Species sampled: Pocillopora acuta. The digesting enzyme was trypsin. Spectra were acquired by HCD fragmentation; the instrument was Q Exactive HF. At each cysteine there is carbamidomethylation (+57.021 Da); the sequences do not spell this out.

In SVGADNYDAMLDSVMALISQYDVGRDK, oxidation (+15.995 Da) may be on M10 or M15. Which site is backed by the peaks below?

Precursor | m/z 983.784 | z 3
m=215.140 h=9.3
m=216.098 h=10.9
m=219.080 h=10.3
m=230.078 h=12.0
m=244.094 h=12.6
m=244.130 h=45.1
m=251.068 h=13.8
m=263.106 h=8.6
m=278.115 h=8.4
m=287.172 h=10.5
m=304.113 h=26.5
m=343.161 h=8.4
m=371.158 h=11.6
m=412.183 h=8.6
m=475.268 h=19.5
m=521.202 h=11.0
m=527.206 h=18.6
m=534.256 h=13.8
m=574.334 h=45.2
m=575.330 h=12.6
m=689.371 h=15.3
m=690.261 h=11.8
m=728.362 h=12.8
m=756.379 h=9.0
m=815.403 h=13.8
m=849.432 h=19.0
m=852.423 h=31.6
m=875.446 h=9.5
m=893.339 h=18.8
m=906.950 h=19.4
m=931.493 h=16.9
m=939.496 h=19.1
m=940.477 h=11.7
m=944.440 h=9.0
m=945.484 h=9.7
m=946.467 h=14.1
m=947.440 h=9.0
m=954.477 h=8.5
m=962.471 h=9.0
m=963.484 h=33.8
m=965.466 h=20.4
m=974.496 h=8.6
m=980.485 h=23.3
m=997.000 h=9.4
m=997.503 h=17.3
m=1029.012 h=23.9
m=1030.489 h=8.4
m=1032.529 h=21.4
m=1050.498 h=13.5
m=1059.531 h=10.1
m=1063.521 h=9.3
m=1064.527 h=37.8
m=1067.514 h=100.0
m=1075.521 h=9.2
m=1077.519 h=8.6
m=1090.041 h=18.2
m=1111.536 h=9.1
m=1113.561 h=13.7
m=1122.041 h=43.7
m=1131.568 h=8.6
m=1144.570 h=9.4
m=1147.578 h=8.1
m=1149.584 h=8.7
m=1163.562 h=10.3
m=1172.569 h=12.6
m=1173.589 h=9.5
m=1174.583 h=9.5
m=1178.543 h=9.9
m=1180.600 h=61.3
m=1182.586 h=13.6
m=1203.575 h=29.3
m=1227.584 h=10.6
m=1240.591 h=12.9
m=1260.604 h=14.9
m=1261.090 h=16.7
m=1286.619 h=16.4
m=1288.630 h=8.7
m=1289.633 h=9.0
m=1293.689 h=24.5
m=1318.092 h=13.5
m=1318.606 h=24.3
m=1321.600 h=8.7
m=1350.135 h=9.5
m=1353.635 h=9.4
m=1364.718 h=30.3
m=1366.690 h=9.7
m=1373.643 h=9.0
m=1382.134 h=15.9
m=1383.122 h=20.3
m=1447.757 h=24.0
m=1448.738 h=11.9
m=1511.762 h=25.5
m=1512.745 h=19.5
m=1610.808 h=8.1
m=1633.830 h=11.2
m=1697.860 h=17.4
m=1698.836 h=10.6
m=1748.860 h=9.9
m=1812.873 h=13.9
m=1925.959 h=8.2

M15, not M10, is consistent with y16++ at 906.950, y17++ at 963.484 and y13 at 1511.762. SVGADNYDAMLDSVM(+15.99)ALISQYDVGRDK, with M15 as the site.

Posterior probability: 0.90
Ion assignments: 216.098 [internal SQ], 219.080 [internal M(+15.99)A], 230.078 [internal DN], 244.094 [internal GAD], 244.130 [b3], 278.115 [internal NY], 343.161 [internal VGAD], 412.183 [b5-H2O], 475.268 [y4], 527.206 [b6-NH3], 534.256 [y9++], 574.334 [y5], 689.371 [y6], 690.261 [b7-NH3], 756.379 [y13++], 849.432 [y15++], 852.423 [y7], 906.950 [y16++], 931.493 [y17-CH4SO++], 954.477 [y17-H2O++], 962.471 [y8-H2O], 963.484 [y17++], 980.485 [y8], 1029.012 [y18++], 1032.529 [y19-CH4SO++], 1050.498 [y9-NH3], 1064.527 [y19++], 1067.514 [y9], 1090.041 [y20-CH4SO++], 1122.041 [y20++], 1163.562 [y10-NH3], 1180.600 [y10], 1203.575 [y21++], 1260.604 [y22++], 1293.689 [y11], 1318.092 [y23++], 1350.135 [y25-CH4SO++], 1353.635 [y24++], 1364.718 [y12], 1373.643 [y25-NH3++], 1382.134 [y25++], 1447.757 [y13-CH4SO], 1511.762 [y13], 1610.808 [y14], 1697.860 [y15], 1812.873 [y16], 1925.959 [y17]